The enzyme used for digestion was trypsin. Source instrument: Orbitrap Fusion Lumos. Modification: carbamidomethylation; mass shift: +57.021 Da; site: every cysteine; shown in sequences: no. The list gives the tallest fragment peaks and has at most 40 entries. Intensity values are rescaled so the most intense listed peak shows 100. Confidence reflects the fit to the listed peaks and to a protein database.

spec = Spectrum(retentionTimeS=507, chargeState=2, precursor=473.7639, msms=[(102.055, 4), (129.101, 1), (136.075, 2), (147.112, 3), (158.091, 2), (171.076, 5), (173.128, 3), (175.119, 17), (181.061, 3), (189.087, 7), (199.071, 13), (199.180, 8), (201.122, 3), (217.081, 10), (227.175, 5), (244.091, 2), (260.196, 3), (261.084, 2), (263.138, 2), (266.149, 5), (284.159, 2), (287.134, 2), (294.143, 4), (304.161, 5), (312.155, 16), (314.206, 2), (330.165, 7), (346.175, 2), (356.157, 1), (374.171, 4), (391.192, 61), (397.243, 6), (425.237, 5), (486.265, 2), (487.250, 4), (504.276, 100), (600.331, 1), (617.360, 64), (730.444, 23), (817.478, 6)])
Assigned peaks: {"175.119": "y_1 +R", "304.161": "y_2 +E", "391.192": "y_3 +S", "504.276": "y_4 +L", "617.360": "y_5 +L", "730.444": "y_6 +L", "817.478": "y_7 +S", "217.081": "b_2 +ES", "330.165": "b_3 +L", "158.091": "y_1-NH3", "287.134": "y_2-NH3", "486.265": "y_4-H2O", "487.250": "y_4-NH3", "600.331": "y_5-NH3", "199.071": "b_2-H2O", "312.155": "b_3-H2O", "425.237": "b_4-H2O", "102.055": "a_1", "189.087": "a_2", "173.128": "int SL-CO", "199.180": "int LL-CO", "201.122": "int SL", "227.175": "int LL", "314.206": "int SLL"}
Peptide candidates:
- ESLLLSER: 99%
Chemical formula: C40H71N11O15
Precursor mass error: +0.1 ppm
Cleavages seen: 7 of 7
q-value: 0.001
Residues whose order the peaks leave open: none